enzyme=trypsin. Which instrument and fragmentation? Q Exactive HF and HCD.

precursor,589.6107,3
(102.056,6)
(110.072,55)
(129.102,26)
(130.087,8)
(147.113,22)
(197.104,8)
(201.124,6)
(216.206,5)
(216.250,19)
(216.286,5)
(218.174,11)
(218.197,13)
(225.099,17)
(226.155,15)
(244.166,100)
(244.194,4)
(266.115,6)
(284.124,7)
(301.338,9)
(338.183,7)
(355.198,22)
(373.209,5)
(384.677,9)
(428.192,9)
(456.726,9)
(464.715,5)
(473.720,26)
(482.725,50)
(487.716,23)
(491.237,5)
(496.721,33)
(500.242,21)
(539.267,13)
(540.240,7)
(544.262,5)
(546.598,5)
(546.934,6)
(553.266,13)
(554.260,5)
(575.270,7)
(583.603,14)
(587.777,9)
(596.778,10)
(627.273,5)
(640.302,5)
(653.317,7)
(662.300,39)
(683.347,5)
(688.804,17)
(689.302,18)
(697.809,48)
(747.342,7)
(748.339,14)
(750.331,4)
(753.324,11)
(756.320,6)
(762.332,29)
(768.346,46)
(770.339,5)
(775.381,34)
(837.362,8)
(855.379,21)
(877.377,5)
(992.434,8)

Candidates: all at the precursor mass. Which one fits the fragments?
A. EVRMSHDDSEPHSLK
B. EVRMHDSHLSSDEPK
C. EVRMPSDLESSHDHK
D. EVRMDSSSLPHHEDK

Select B (EVRMHDSHLSSDEPK). The b and y ions that match come to 4 for A, 20 for B, 1 for C and 1 for D.

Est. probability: 0.99
Fragment assignments:
y1 147.113
y2 244.166
y3 373.209
y5 575.270
y6 662.300
y7 775.381
y8^2 456.726
y9^2 500.242
y14^3 546.598
b5 653.317
b6 768.346
b6^2 384.677
b7 855.379
b7^2 428.192
b8 992.434
b8^2 496.721
b9^2 553.266
b10^2 596.778
b11^2 640.302
b12^2 697.809
b13^2 762.332
y1-H2O 129.102
y1-NH3 130.087
y2-H2O 226.155
y3-H2O 355.198
y9-H2O^2 491.237
b6-H2O 750.331
b7-H2O 837.362
b8-H2O^2 487.716
b9-H2O^2 544.262
b10-H2O^2 587.777
b12-H2O^2 688.804
b12-NH3^2 689.302
b13-H2O^2 753.324
a1 102.056
a2 201.124
precursor-H2O^3 583.603
int. SH-CO 197.104
int. SH 225.099
int. SHL 338.183
immonium H 110.072
y14^3 iso1 546.934